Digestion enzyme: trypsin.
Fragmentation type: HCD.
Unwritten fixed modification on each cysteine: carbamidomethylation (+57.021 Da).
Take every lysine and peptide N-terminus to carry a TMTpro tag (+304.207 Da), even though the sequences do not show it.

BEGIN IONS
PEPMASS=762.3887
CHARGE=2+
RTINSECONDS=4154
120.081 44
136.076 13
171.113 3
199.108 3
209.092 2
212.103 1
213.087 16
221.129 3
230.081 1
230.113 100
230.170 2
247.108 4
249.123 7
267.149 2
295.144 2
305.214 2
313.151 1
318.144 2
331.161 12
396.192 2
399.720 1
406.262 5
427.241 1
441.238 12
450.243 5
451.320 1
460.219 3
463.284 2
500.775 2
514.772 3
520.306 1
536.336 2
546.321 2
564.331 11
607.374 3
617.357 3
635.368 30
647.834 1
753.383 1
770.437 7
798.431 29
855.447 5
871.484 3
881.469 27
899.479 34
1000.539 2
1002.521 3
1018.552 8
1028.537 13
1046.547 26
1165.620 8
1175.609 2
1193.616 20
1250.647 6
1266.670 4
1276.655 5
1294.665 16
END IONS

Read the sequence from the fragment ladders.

The precursor m/z of 762.3887 at charge 2+ translates to a neutral mass of 1522.763 Da.

Starting from a proton (1.007), the b series reads from the N-terminus:
b1 406.262: +405.255 = T with the terminal +304.21
b2 463.284: +57.022 = G
b3 564.331: +101.047 = T
b4 635.368: +71.037 = A
b5 798.431: +163.063 = Y
b6 899.479: +101.048 = T
b7 1046.547: +147.068 = F
b8 1193.616: +147.069 = F
b9 1294.665: +101.049 = T
Going from the last b ion to the whole peptide (MH+ minus water): 211.09 = a mass that would fit N + P

So far the sequence reads TGTAYTFFT<gap 211.09>, with masses in place of the unread parts.

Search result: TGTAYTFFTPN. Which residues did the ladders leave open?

211.09 Da is PN, whose residues add up to 211.096.
Calculated mass 1522.763 Da; observed 1522.763 Da.

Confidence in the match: 99%
Assigned peaks: 230.113 [y2], 120.081 [Imm-F], 899.479 [b6], 635.368 [b4], 798.431 [b5], 881.469 [b6-H2O], 1046.547 [b7], 1193.616 [b8], 1294.665 [b9], 213.087 [y2-NH3], 1028.537 [b7-H2O], 136.076 [Imm-Y], 331.161 [y3], 564.331 [b3], 1165.620 [a8], 1018.552 [a7], 249.123 [internal TF], 770.437 [a5], 406.262 [b1], 1276.655 [b9-H2O], 1266.670 [a9], 221.129 [internal TF-CO], 199.108 [internal TP], 607.374 [a4], 460.219 [y4-H2O], 871.484 [a6], 617.357 [b4-H2O], 171.113 [internal TP-CO], 463.284 [b2], 267.149 [internal FF-CO], 536.336 [a3], 396.192 [internal TFF], 546.321 [b3-H2O], 305.214 [intact tag], 295.144 [internal FF], 1175.609 [b8-H2O], 753.383 [parent-H2O++], 313.151 [y3-H2O], 212.103 [y2-H2O]